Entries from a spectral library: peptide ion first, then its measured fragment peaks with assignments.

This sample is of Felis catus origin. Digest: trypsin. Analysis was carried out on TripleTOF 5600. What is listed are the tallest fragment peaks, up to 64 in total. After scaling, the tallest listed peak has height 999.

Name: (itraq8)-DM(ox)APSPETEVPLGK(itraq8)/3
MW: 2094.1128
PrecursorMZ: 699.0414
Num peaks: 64
143.1044 145
145.0970 95
159.0984 86
162.0922 105
175.1147 95
183.1483 259
199.1059 165
201.1838 304
203.1841 176
205.1903 153
211.1428 86
219.1894 124
221.1331 86
221.1994 143
223.2047 88
227.1031 297
231.1004 124
284.1270 88
293.2137 86
305.2140 184 intact tag
310.1385 570 internal-PET-18
310.1534 114
328.1485 191 internal-PET
420.2256 232
420.2385 243 b1
420.2595 133
439.1777 155
451.3153 193 y1
457.1988 105
468.2669 114
503.2737 117
508.3266 378
508.3536 319
546.3158 124
567.2845 143 b2
574.3159 220 b3-64
581.3618 86
610.3148 152 a3
621.4144 232 y3
621.4401 127
638.2987 460
638.3156 230 b3
638.3361 261
718.4531 470
718.4803 999 y4
730.4109 133
740.3932 115
751.4643 143
758.4109 184
780.4549 107
794.4113 155
804.3560 95
804.3887 230 b5-18
804.4244 136
822.3718 355
822.3981 691 b5
822.4346 308
984.4823 239
1048.5043 220 b7
1092.5458 133
1131.5239 158 b8-18
1214.6027 165
1250.5880 95
1278.6184 95
Posterior probability: 99%

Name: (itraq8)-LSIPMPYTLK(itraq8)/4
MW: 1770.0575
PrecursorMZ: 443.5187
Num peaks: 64
129.1028 63
136.0749 211 imm Y
139.0845 51
141.0927 71
143.0992 119
143.1115 163
145.0979 71
145.1084 128
147.1093 91
149.1152 103
153.1045 669
161.1096 59
173.1281 81
187.1443 63
188.1510 51
201.1055 283
201.1836 426
203.1825 151
205.1912 123
215.1267 52
219.1952 310
221.1938 103
223.2021 91
229.0980 135
231.1168 52
233.1302 553
233.1459 68
237.1268 51
261.1237 207
265.1137 63
304.2300 98
305.2142 243 intact tag
318.1430 71
344.1612 382 internal-PYT-18
362.1712 128 internal-PYT
390.2983 68 a1
390.3171 56
418.2951 752 b1
450.3117 83
451.2991 353
451.3181 868 y1
475.3256 83
477.3159 63
477.3307 83 a2
486.3269 55
487.3084 999
487.3282 432
505.2992 112
505.3177 321
505.3330 514 b2
564.4070 231 y2
590.4072 70
590.4257 59 a3
600.3929 171
600.4097 175 b3-18
618.3897 76
618.4119 285 b3
618.4359 100
665.4459 226 y3
810.4988 53 y4-18
828.5286 79
846.5040 143 b5
925.5630 59 y5
925.5759 80
Posterior probability: 99%